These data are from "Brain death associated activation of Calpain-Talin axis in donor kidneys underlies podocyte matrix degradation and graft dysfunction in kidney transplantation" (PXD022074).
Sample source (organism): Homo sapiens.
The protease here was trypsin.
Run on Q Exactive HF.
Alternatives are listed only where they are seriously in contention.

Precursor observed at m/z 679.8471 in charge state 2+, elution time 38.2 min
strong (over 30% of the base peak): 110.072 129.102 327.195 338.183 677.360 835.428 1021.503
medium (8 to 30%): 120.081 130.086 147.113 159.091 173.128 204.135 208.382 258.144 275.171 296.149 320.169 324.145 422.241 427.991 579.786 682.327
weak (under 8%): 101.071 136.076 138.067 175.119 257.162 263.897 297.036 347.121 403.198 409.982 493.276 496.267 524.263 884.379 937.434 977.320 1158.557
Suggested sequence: TVHWGTPSAFQK
Chance of being right: 0.99
Formula: C63H91N17O17
Mass error: +1.3 ppm
Explained intensity: 82%
Bonds covered: 8 of 11
Protein match: Xaa-Pro aminopeptidase 2 (XPNPEP2, O43895)
Neutral mass: 1357.680 Da
Residues the ladder does not order: T1-V2, G5-T6, P7-S8
Fragment assignments: 101.071 immonium Q, 110.072 immonium H, 120.081 immonium F, 129.102 y_1-H2O, 130.086 y_1-NH3, 147.113 y_1, 159.091 immonium W, 173.128 a_2, 257.162 y_2-H2O, 258.144 y_2-NH3, 275.171 y_2, 296.149 int(HW-CO), 320.169 b_3-H2O, 324.145 int(HW), 338.183 b_3, 403.198 int(PSAF), 422.241 y_3, 493.276 y_4, 496.267 a_4, 524.263 b_4, 579.786 y_10²⁺, 677.360 y_6, 682.327 b_6, 835.428 y_8, 937.434 b_9, 1021.503 y_9, 1158.557 y_10